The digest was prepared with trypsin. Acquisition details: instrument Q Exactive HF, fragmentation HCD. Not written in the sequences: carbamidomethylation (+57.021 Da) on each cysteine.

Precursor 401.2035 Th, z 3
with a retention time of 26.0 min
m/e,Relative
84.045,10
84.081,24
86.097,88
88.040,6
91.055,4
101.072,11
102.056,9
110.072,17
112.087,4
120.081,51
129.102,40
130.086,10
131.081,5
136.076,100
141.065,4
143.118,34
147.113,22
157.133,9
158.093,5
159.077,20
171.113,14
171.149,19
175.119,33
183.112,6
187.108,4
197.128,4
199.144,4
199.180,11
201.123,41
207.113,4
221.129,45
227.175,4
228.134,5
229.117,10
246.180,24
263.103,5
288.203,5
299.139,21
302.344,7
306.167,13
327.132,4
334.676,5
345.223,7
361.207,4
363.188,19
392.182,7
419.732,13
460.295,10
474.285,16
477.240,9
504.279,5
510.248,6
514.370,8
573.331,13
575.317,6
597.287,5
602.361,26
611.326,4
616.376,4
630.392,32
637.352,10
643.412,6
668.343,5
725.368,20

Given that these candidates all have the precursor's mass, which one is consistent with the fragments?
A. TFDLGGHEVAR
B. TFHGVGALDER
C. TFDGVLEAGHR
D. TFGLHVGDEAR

Option A. b and y ions matched to peaks: 10 for A, 2 for B, 3 for C and 2 for D.

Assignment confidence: 99%
Identified fragments: [(84.05, "immonium E-H2O"), (86.10, "immonium L/I"), (88.04, "immonium D"), (102.06, "immonium E"), (110.07, "immonium H"), (112.09, "immonium R-NH3"), (120.08, "immonium F"), (158.09, "y1-NH3"), (175.12, "y1"), (221.13, "a2"), (228.13, "int. LGG"), (306.17, "y5 2+"), (334.68, "y6 2+"), (345.22, "y3"), (363.19, "y7 2+"), (419.73, "y8 2+"), (477.24, "b4"), (611.33, "y5"), (668.34, "y6"), (725.37, "y7")]